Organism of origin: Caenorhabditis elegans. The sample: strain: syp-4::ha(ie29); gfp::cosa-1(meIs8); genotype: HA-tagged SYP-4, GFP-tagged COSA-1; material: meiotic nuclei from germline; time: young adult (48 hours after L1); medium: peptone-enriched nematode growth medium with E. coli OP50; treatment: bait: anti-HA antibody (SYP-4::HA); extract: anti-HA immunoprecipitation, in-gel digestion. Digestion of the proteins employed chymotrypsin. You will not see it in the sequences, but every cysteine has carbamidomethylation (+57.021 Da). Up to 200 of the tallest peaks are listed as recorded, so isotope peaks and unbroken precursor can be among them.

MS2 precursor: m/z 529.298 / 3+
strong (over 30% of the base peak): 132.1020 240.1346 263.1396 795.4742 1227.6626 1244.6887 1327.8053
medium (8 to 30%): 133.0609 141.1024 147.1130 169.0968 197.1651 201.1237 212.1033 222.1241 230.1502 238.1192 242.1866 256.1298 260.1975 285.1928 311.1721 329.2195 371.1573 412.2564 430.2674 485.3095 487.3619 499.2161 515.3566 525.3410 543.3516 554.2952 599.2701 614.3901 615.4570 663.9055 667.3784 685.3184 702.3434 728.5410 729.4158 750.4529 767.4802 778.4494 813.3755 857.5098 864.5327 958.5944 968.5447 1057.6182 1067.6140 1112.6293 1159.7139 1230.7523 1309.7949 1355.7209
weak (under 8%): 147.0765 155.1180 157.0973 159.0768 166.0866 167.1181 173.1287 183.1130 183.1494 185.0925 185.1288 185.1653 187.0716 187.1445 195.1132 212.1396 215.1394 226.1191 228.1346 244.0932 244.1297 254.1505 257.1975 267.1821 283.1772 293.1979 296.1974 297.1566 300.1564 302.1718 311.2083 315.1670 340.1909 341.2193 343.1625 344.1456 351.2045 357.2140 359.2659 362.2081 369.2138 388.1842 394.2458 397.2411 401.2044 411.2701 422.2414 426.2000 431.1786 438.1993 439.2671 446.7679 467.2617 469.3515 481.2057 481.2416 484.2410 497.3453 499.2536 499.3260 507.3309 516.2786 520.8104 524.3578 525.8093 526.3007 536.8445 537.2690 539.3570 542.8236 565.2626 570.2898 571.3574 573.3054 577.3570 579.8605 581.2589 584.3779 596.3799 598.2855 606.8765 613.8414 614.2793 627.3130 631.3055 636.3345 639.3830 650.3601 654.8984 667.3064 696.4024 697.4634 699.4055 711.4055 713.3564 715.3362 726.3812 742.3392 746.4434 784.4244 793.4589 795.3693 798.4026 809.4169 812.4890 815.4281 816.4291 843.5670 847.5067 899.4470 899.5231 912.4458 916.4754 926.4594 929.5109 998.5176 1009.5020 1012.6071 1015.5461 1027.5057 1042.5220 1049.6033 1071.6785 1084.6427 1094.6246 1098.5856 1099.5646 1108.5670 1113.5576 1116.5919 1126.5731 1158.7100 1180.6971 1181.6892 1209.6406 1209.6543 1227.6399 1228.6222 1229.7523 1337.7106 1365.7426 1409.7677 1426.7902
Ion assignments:
132.1020 → y1+ +L
230.1502 → b2+ +KT
329.2195 → b3+ +V
430.2674 → b4+ +T
543.3516 → b5+ +I
614.3901 → b6+ +A
729.4158 → b7+ +D
857.5098 → b8+ +K
1112.6293 → b11+ +PSA
1227.6626 → b12+ +D
1355.7209 → b13+ +Q
341.2193 → y3-H2O+
212.1396 → b2-H2O+
311.2083 → b3-H2O+
412.2564 → b4-H2O+
525.3410 → b5-H2O+
596.3799 → b6-H2O+
711.4055 → b7-H2O+
1094.6246 → b11-H2O+
1209.6543 → b12-H2O+
1337.7106 → b13-H2O+
515.3566 → a5+
1084.6427 → a11+
238.1192 → internal-PSA-H2O
256.1298 → internal-PSA
300.1564 → internal-IAD
302.1718 → internal-TVT
315.1670 → internal-ADK
343.1625 → internal-DQV
371.1573 → internal-PSAD
401.2044 → internal-TIAD
499.2161 → internal-PSADQ
598.2855 → internal-PSADQV
Possible sequences:
* KTVTIADKPSADQVL, 0.99
Mods: none
Calculated monoisotopic mass: 1584.8723 Da
Share of listed intensity explained: 23%
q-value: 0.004
Organism: Caenorhabditis elegans
Order not shown by the fragments: K1-T2, P9-A11